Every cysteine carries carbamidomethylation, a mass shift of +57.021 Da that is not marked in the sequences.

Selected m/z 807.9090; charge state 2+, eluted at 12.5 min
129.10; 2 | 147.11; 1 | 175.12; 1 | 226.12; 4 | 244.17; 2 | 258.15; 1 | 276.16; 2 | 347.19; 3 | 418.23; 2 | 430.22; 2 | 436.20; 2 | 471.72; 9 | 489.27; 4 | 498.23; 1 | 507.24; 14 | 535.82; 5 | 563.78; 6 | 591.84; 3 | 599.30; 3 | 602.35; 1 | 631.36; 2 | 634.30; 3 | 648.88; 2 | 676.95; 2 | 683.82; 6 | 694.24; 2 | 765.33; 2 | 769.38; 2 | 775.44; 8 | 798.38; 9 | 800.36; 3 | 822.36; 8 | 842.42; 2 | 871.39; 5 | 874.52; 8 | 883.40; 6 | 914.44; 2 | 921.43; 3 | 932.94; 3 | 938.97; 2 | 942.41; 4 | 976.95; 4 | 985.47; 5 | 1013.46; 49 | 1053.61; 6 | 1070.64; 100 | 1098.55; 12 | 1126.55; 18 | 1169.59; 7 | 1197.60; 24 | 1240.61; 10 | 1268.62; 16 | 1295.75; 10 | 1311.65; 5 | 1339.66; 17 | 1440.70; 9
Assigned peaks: 147.11 y1 +K, 276.16 y2 +E, 347.19 y3 +A, 418.23 y4 +A, 489.27 y5 +A, 602.35 y6 +I, 800.36 b6, 871.39 b7 +A, 436.20 b7++, 471.72 b8++ +A, 1013.46 b9 +A, 507.24 b9++, 1126.55 b10 +I, 563.78 b10++, 599.30 b11++ +A, 1268.62 b12 +A, 1339.66 b13 +A, 129.10 y1-H2O, 258.15 y2-H2O, 1440.70 y14-H2O, 498.23 b9-H2O++, 985.47 a9, 1098.55 a10
ID: RQQEEEAAAIAAAEK
Certainty: confident, 99%
Molecular formula: C66H111N21O26; Calculated monoisotopic mass: 1613.8009 Da; Error: +1.6 ppm; Backbone bonds with an ion: 9 of 14; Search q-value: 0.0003; Order not fixed by the main ion series: R1-E6

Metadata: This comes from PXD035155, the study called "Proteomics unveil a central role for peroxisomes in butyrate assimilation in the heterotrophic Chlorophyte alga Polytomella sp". The sample was obtained from Polytomella sp. SAG 198.80. Conditions of this sample: strain: SAG 198.80; material: cells; medium: HBP medium with butyrate (1 gC/L); time: exponential growth phase. The protease here was trypsin. Acquired on Q Exactive HF.